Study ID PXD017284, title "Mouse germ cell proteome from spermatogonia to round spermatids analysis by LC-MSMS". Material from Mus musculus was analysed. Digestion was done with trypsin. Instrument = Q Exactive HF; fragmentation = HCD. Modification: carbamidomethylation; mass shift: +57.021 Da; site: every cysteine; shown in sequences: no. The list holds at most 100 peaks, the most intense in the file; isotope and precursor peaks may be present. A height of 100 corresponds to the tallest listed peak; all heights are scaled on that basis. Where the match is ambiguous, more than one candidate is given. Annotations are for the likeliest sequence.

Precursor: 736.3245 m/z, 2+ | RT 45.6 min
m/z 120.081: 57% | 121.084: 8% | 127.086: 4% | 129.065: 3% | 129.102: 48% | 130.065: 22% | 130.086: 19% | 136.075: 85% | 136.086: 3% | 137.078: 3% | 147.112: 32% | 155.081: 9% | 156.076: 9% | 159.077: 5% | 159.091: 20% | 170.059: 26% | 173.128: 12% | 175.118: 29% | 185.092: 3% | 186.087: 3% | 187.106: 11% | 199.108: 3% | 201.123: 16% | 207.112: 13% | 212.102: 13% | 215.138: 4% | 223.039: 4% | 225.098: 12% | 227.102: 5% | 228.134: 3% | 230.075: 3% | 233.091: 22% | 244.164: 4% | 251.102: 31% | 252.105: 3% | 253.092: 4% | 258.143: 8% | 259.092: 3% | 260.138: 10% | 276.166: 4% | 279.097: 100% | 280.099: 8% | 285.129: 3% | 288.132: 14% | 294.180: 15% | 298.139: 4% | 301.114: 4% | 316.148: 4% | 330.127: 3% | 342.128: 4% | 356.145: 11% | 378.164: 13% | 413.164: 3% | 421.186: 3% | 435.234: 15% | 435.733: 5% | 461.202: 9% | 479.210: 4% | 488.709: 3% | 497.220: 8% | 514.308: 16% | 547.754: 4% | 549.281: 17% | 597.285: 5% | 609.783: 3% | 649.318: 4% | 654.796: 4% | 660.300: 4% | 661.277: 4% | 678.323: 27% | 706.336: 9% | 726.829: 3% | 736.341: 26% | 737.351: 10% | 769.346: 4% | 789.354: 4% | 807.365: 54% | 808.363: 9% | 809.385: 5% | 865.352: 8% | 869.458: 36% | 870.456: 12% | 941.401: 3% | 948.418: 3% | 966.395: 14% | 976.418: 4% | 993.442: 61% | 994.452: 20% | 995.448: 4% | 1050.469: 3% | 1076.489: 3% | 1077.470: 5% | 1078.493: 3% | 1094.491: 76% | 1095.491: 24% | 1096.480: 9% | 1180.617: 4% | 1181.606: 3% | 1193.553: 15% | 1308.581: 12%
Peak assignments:
129.102 y1-H2O
130.086 y1-NH3
136.075 Y immonium
137.078 Y immonium 13C
147.112 y1
159.091 W immonium
173.128 int(VT-CO)
201.123 int(VT)
251.102 a2
252.105 a2 13C
259.092 int(EE)
260.138 int(TW-CO)
279.097 b2
280.099 b2 13C
288.132 int(TW)
298.139 int(DVT-H2O)
316.148 int(DVT)
378.164 b3
461.202 b4-H2O
479.210 b4
488.709 y7-NH3^2
497.220 y7^2
547.754 y8^2
549.281 y4
597.285 y9^2
654.796 y10^2
678.323 y5
789.354 y6-H2O
807.365 y6
808.363 y6 13C
976.418 y7-NH3
993.442 y7
994.452 y7 13C
995.448 y7 13C2
1076.489 y8-H2O
1077.470 y8-NH3
1094.491 y8
1095.491 y8 13C
1193.553 y9
1308.581 y10
Peptide: YDVTWEEMRDK (secure)
Mods: none; Formula: C64H94N16O22S; Share of listed intensity explained: 59%; Cleavages seen: 8 of 10; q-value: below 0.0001; Observed mass: 1470.634 Da